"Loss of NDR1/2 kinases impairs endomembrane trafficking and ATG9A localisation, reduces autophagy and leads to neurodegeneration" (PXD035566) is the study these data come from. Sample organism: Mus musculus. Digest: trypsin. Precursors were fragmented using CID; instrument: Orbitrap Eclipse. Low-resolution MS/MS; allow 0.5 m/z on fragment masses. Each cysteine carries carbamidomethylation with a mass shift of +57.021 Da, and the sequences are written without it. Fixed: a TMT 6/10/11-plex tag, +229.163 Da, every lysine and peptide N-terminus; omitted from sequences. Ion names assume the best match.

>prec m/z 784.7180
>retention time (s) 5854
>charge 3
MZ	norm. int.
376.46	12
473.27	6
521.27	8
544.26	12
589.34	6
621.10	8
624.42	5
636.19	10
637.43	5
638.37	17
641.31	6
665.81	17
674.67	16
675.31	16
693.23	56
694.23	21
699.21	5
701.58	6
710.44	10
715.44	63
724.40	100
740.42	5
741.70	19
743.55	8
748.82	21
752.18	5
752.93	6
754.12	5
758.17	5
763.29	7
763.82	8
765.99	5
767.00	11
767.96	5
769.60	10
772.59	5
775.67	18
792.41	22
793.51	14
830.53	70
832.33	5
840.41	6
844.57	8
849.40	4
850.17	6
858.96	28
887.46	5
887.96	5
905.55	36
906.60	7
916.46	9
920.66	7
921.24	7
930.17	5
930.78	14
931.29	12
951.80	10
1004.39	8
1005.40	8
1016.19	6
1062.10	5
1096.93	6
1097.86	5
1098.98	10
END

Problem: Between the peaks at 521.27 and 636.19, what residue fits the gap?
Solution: Delta = 114.92; match: aspartate (D) (residue mass 115.03).

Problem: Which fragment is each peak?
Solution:
- y4, 521.27
- y5 +D, 636.19
- y6 +G, 693.23
- y7 +V, 792.41
- y8 +L, 905.55
- y9 +V, 1004.39
- b4, 699.21
- b9^2+, 674.67
- b10^2+ +V, 724.40
- b12^2+ +LV, 830.53
- b13^2+ +G, 858.96
- b14^2+ +D, 916.46
- b15^2+ +A, 951.80
- b16^2+ +Q, 1016.19
- y8-H2O, 887.46
- b9-H2O^2+, 665.81
- b10-H2O^2+, 715.44
- b7^2+ or y10-H2O^2+, 544.26
- y6 iso1, 694.23
- y7 iso1, 793.51
- y8 iso1, 906.60

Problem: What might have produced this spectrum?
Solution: HQGFLCDCTVLVGDAQFR [99%]